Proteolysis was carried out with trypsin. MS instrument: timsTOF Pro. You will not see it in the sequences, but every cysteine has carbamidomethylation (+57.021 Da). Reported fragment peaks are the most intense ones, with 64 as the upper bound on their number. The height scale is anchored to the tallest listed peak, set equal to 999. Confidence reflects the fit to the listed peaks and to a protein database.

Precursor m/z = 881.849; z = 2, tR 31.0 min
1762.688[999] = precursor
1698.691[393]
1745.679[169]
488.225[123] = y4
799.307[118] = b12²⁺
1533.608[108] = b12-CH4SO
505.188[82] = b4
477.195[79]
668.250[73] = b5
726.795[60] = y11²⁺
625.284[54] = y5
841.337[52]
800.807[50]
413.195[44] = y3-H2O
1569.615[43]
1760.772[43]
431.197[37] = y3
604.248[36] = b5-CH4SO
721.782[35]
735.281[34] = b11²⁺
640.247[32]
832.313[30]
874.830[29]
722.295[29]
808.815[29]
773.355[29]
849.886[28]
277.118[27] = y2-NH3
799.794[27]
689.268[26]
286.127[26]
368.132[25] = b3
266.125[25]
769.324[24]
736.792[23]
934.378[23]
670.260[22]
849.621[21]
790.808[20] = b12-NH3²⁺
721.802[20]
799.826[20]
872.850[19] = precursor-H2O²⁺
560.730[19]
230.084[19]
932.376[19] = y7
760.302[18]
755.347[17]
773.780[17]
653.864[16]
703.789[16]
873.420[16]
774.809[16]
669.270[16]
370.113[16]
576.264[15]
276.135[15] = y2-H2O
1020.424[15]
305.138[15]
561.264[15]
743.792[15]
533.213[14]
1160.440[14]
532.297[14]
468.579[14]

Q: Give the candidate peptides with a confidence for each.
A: YM(ox)GHYYCFHGHQF
Est. probability: 0.98

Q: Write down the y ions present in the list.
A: y3, y4, y5, y7 and y11.